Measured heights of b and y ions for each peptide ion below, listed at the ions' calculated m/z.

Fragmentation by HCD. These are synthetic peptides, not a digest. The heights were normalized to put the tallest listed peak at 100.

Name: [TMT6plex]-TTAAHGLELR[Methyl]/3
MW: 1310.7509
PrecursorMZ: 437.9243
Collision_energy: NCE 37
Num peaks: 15
189.135 39 y1
302.219 44 y2
331.218 15 b1
356.203 11 b5++
369.716 18 y6++
384.714 14 b6++
431.261 13 y3
432.266 44 b2
441.256 2 b7++
503.303 100 b3
505.777 2 b8++
544.345 14 y4
574.340 99 b4
601.367 84 y5
738.426 8 y6

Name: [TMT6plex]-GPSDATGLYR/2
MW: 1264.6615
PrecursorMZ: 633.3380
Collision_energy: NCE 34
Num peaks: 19
175.119 62 y1
287.192 36 b1
338.182 6 y2
384.244 1 b2
451.266 2 y3
471.276 4 b3
490.246 2 y9++
508.288 6 y4
586.303 100 b4
609.336 5 y5
657.341 12 b5
680.373 100 y6
758.388 11 b6
795.400 5 y7
815.410 48 b7
882.432 3 y8
928.494 37 b8
979.484 20 y9
1091.557 16 b9

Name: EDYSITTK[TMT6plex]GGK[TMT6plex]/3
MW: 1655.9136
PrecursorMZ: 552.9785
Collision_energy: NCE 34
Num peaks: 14
245.077 10 b2
376.276 11 y1
408.140 2 b3
424.292 14 y4++
433.297 4 y2
474.816 33 y5++
490.319 31 y3
495.172 3 b4
525.340 100 y6++
581.882 23 y7++
625.398 35 y8++
641.330 1 b10++
706.929 11 y9++
764.443 2 y10++

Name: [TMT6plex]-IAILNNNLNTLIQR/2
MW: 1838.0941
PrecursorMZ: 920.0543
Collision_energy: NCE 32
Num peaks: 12
175.119 38 y1
303.178 12 y2
343.254 88 b1
414.291 88 b2
527.375 100 b3
640.460 50 b4
754.502 12 b5
1085.606 12 y9
1199.649 38 y10
1312.733 38 y11
1425.817 12 y12
1496.854 38 y13

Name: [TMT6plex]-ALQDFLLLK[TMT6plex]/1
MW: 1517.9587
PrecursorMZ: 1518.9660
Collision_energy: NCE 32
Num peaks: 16
301.207 13 b1
376.276 56 y1
414.291 15 b2
489.360 40 y2
542.350 17 b3
602.444 41 y3
657.377 76 b4
715.528 17 y4
804.445 58 b5
862.596 53 y5
917.529 100 b6
977.623 15 y6
1030.613 100 b7
1105.682 13 y7
1143.698 57 b8
1218.766 9 y8

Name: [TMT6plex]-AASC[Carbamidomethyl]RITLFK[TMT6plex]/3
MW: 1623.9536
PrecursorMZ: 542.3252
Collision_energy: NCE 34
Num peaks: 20
262.176 2 y2++
301.207 16 b1
318.718 4 y3++
372.244 16 b2
376.276 58 y1
388.208 81 b5++
444.750 7 b6++
459.276 25 b3
495.274 9 b7++
503.834 6 y6++
523.344 100 y2
551.816 14 b8++
583.849 4 y7++
619.307 11 b4
625.350 17 b9++
627.366 14 y8++
636.428 40 y3
662.884 32 y9++
737.476 56 y4
850.560 26 y5

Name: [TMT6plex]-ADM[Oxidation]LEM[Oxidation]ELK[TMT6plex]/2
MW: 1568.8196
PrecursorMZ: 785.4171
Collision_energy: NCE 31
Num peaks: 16
301.207 28 b1
376.276 50 y1
416.234 100 b2
489.360 37 y2
563.270 13 b3
618.402 14 y3
676.354 19 b4
765.438 19 y4
805.396 22 b5
894.480 12 y5
952.432 4 b6
1007.564 9 y6
1081.474 11 b7
1154.600 18 y7
1194.558 7 b8
1269.627 7 y8